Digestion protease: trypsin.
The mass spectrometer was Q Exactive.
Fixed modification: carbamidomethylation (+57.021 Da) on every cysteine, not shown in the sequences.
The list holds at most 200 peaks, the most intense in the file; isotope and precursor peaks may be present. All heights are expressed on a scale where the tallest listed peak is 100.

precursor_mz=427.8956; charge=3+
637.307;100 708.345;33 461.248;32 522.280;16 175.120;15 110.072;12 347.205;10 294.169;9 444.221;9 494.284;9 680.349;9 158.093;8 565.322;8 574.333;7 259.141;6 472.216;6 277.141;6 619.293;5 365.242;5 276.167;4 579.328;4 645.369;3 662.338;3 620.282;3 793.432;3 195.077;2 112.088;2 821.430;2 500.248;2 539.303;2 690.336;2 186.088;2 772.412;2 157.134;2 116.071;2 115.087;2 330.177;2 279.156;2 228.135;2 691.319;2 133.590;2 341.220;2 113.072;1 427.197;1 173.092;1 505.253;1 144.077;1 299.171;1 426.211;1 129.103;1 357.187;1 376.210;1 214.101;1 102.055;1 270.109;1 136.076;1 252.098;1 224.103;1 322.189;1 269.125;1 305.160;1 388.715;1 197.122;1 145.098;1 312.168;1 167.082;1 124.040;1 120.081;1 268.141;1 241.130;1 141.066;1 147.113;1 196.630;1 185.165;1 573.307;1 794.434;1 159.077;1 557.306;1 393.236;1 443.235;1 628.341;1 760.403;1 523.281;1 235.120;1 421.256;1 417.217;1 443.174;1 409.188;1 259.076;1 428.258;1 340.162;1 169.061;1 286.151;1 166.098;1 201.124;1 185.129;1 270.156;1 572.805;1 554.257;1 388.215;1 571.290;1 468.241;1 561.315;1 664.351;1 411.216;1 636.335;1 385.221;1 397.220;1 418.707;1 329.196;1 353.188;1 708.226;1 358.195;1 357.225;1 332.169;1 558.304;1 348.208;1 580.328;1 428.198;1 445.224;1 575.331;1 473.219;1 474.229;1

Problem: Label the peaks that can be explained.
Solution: 175.120 = y1, 276.167 = y2, 347.205 = y3, 461.248 = y4, 574.333 = y5, 645.369 = y6, 760.403 = y7, 572.805 = y10++, 294.169 = b2, 393.236 = b3, 197.122 = b3++, 522.280 = b4, 637.307 = b5, 708.345 = b6, 821.430 = b7, 411.216 = b7++, 468.241 = b8++, 158.093 = y1-NH3, 259.141 = y2-NH3, 329.196 = y3-H2O, 330.177 = y3-NH3, 443.235 = y4-H2O, 444.221 = y4-NH3, 557.306 = y5-NH3, 279.156 = y5-NH3++, 628.341 = y6-NH3, 277.141 = b2-NH3, 376.210 = b3-NH3, 505.253 = b4-NH3, 619.293 = b5-H2O, 620.282 = b5-NH3, 690.336 = b6-H2O, 691.319 = b6-NH3, 365.242 = a3, 494.284 = a4, 680.349 = a6, 793.432 = a7, 145.098 = internal-AT-CO, 157.134 = internal-AL-CO, 173.092 = internal-AT, 185.129 = internal-AL, 186.088 = internal-NA, 228.135 = internal-LN, 299.171 = internal-ALN, 385.221 = internal-RVE, 500.248 = internal-RVED, 102.055 = imm E, 110.072 = imm H, 112.088 = imm R-NH3, 348.208 = y3 isotope, 445.224 = y4-NH3 isotope, 523.281 = b4 isotope, 558.304 = y5-NH3 isotope, 794.434 = a7 isotope

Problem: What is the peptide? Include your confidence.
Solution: {"HRVEDALNATR": 0.99}

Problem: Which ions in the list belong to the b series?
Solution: b2, b3, b4, b5, b6, b7 and b8.